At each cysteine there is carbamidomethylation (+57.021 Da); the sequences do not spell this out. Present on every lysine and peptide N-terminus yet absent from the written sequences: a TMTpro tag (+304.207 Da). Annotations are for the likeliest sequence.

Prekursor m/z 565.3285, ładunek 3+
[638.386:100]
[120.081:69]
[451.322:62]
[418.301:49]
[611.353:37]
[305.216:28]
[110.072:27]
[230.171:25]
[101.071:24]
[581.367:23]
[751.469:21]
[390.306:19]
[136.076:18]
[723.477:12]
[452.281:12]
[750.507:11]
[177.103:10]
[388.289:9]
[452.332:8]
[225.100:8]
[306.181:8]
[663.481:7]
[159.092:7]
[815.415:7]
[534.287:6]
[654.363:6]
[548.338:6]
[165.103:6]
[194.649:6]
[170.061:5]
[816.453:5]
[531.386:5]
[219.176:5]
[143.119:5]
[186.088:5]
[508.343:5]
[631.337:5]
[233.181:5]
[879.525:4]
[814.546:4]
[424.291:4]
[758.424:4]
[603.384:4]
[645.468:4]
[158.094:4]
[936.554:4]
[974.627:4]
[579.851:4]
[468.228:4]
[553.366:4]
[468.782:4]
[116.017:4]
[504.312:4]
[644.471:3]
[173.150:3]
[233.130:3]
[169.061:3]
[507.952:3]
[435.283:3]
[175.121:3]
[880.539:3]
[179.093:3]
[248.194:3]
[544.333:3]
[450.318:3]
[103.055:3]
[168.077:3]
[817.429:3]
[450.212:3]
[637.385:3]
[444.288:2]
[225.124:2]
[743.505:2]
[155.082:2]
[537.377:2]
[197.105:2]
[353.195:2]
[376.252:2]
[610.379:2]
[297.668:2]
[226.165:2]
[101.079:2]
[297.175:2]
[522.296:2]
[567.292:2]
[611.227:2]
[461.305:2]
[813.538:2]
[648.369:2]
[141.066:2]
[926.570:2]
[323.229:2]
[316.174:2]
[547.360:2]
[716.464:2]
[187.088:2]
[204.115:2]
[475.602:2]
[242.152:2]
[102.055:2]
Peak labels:
- 451.322: y(1) +K
- 226.165: y(1)++
- 611.353: y(2) +C
- 306.181: y(2)++
- 758.424: y(3) +F
- 418.301: b(1) +L
- 581.367: b(2) +Y
- 638.386: b(3) +G
- 751.469: b(4) +I
- 879.525: b(5) +Q
- 936.554: b(6) +G
- 297.668: y(2)-NH3++
- 390.306: a(1)
- 553.366: a(2)
- 723.477: a(4)
- 158.094: QG-CO internal
- 186.088: QG internal
- 242.152: IQ internal
- 101.071: Imm-Q
- 120.081: Imm-F
- 136.076: Imm-Y
- 305.216: tag ion
Ranking:
- LYGIQGFCK 99%
PTMs: only the fixed ones; Precursor mass error: +7.0 ppm; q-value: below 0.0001; Protein: GrpE protein homolog 1, mitochondrial (Grpel1, Q99LP6); Protein positions: 101-109; Protein's organism: Mus musculus; Order not fixed by the main ion series: none

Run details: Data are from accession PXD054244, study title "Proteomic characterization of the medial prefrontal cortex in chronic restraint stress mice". Taxonomy: Mus musculus. Conditions of this sample: material: medial prefrontal cortex. Proteolysis was carried out with trypsin. Instrument | Orbitrap Fusion Lumos.